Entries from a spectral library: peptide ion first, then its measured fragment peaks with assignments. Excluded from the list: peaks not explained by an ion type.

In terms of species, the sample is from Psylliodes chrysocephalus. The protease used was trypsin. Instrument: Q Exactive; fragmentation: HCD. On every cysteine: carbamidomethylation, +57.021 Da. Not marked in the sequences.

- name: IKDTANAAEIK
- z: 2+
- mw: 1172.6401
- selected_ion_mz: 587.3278
mz,Abund,ion
84.081,13,immonium K-NH3
86.097,16,immonium L/I
129.102,100,y1-H2O
130.086,8,y1-NH3
147.113,20,y1
242.187,14,b2
260.197,17,y2
272.123,3,internal-AAE
357.211,7,b3
371.226,2,y3-H2O
389.238,5,y3
460.276,1,y4
521.781,2,y10-H2O(2+)
522.278,3,y10-NH3(2+)
530.783,29,y10(2+)
716.393,3,y7
817.438,9,y8
932.470,41,y9
1060.562,2,y10
Confidence: confident, 99%

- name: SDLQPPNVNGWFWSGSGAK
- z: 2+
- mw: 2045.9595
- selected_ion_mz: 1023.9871
mz,Abund,ion
147.113,3,y1
201.124,2,y2-NH3
203.065,3,b2
212.103,1,internal-PN
242.150,8,internal-LQ
275.171,2,y3
288.156,2,a3
309.155,2,internal-PPN
316.150,10,b3
408.224,3,internal-PPNV
419.224,4,y5
426.198,1,b4-H2O
444.211,4,b4
506.258,5,y6
522.264,2,internal-PPNVN
692.334,4,y7
753.857,5,y14(2+)
793.382,2,y15-H2O(2+)
793.878,6,y15-NH3(2+)
802.387,100,y15(2+)
839.409,5,y8
857.413,3,y16-H2O(2+)
1082.507,4,y10
1196.547,7,y11
1295.613,3,y12
1409.657,2,y13
1506.717,7,y14
1586.728,2,y15-NH3
1603.768,26,y15
Confidence: confident, 99%

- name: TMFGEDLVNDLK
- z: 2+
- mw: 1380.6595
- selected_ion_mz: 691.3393
mz,Abund,ion
104.053,9,immonium M
120.081,56,immonium F
129.102,49,y1-H2O
130.086,30,y1-NH3
147.113,48,y1
205.100,100,a2
233.095,50,b2
242.186,24,y2-H2O
260.197,12,y2
334.139,7,internal-FGE
449.166,7,internal-FGED
489.267,25,y4
575.291,5,y10(2+)
588.335,16,y5
682.333,8,prec-H2O(2+)
701.423,11,y6
816.446,15,y7
945.482,10,y8
1002.510,45,y9
1149.581,43,y10
Confidence: confident, 99%